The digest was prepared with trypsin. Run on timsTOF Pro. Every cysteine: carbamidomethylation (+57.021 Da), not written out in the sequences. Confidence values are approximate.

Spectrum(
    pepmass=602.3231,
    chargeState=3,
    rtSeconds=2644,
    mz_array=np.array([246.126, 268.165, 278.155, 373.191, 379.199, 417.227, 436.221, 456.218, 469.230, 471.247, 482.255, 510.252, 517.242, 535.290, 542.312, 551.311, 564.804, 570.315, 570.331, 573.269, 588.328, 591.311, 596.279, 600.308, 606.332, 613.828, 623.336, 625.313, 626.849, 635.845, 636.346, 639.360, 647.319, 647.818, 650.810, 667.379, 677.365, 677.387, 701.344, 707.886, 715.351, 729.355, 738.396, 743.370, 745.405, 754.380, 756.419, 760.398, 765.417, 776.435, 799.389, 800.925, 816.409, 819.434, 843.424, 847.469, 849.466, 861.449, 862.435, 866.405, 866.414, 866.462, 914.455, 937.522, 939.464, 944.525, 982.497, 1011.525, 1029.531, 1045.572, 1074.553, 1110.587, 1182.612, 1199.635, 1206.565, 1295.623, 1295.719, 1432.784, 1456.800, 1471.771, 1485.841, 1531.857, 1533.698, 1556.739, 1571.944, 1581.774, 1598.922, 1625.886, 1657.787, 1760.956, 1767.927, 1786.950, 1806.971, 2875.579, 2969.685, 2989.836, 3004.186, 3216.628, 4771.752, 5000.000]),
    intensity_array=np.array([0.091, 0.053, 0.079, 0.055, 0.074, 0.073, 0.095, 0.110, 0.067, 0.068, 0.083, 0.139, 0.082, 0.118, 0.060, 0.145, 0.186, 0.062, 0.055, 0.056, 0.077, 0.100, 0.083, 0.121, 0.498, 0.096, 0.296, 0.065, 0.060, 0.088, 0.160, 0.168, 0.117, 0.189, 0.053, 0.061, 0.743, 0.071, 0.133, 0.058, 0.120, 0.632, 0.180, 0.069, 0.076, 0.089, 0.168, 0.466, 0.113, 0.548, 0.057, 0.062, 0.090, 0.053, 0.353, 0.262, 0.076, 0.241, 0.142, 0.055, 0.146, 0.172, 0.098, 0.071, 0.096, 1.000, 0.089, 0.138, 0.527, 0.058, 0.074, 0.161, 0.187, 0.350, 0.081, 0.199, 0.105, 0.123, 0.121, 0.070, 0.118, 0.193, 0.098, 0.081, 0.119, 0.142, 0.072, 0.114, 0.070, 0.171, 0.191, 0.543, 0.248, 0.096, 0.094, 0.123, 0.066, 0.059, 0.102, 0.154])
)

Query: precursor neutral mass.
First m/z − 1.00728, then × 3: 1803.947 Da.

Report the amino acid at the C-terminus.
That is lysine (K).

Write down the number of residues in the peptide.
17 residues in total.

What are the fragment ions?
278.155 y2 | 436.221 y4 | 535.290 y5 | 606.332 y6 | 677.365 y7 | 776.435 y8 | 847.469 y9 | 944.525 y10 | 1045.572 y11 | 1182.612 y12 | 1295.719 y13 | 1432.784 y14 | 1531.857 y15 | 373.191 b3 | 510.252 b4 | 623.336 b5 | 760.398 b6 | 861.449 b7 | 1029.531 b9 | 564.804 b10^2+ | 1199.635 b11 | 635.845 b12^2+ | 1456.800 b14 | 588.328 y6-H2O | 639.360 y13-H2O^2+ | 707.886 y14-H2O^2+ | 843.424 b7-H2O | 1011.525 b9-H2O | 1110.587 b10-H2O | 591.311 b11-H2O^2+ | 246.126 a2 | 482.255 a4 | 268.165 int PAV

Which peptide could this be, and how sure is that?
CIVHLHTPAVAAVSAMK
Estimated probability: 99%

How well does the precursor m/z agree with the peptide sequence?
The calculated m/z equals 602.3235; accordingly, the error equals -0.7 ppm.

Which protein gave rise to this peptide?
Class II aldolase/adducin N-terminal domain-containing protein (OXD698_LOCUS9482, A0A818RV76, Adineta steineri), residues 223 to 239; number of other genes with the same peptide: 7.

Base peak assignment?
mz=944.525; ion=y10; description=the last 10 residues (PAVAAVSAMK), charge 1+